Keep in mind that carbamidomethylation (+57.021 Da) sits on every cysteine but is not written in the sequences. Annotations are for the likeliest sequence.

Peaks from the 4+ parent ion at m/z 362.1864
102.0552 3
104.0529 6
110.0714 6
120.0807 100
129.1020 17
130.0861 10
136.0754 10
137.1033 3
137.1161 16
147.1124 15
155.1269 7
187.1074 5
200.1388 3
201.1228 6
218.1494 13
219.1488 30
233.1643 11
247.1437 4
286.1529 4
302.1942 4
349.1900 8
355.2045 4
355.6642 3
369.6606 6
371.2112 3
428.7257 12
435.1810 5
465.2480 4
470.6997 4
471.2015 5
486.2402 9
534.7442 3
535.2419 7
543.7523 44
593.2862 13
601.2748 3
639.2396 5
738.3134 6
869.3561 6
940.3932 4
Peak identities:
| m/z | ion |
|---|---|
| 104.0529 | imm. M |
| 110.0714 | imm. H |
| 120.0807 | imm. F |
| 129.1020 | y1-H2O |
| 130.0861 | y1-NH3 |
| 147.1124 | y1 |
| 200.1388 | y2-H2O |
| 201.1228 | y2-NH3 |
| 218.1494 | y2 |
| 219.1488 | int(FV-CO) |
| 233.1643 | a2 |
| 247.1437 | int(FV) |
| 286.1529 | y7 3+ |
| 349.1900 | y3 |
| 371.2112 | y6 2+ |
| 428.7257 | y7 2+ |
| 486.2402 | y8 2+ |
| 534.7442 | y9-H2O 2+ |
| 535.2419 | y9-NH3 2+ |
| 543.7523 | y9 2+ |
| 593.2862 | y10 2+ |
Possible peptides: {"IFVN(deam)DDRHVMAK": 0.99}
Modified residues: deamidation on N4; Monoisotopic mass: 1444.7133 Da; Error: +2.2 ppm; Intensity explained: 76%; Bonds covered: 8 of 11; Source protein: Interleukin enhancer-binding factor 3 (ILF3, Q12906); Precursor neutral mass: 1444.716 Da; Residues the ladder does not order: I1-F2, R7-V9

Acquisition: Sample from Homo sapiens. The enzyme used for digestion was trypsin. Precursors were fragmented using HCD.